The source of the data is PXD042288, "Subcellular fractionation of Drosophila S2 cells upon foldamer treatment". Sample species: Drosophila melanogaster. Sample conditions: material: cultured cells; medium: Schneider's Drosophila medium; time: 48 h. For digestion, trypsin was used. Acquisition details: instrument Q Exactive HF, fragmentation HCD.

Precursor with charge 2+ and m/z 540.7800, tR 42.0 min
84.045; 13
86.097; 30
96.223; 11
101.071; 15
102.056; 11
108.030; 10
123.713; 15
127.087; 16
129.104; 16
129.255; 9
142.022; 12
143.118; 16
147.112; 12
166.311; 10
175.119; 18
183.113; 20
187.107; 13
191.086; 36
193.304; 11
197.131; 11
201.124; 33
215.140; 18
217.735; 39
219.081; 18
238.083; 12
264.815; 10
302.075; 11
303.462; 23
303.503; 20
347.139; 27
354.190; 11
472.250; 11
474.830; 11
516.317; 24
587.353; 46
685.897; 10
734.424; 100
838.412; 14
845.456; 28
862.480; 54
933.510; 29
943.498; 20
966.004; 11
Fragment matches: imm E-H2O = 84.045, imm L/I = 86.097, imm Q = 101.071, imm E = 102.056, y1 = 175.119, a2 = 191.086, b2 = 219.081, b3 = 347.139, y4 = 516.317, y5 = 587.353, y6 = 734.424, y7-NH3 = 845.456, y7 = 862.480, y8 = 933.510
Ranking:
  M(ox)AQFAELVR: 0.99
Precursor error: +1.9 ppm | Backbone bonds with an ion: 6 of 8 | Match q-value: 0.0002 | Precursor neutral mass: 1079.545 Da | Stretches of unproven order: E6-V8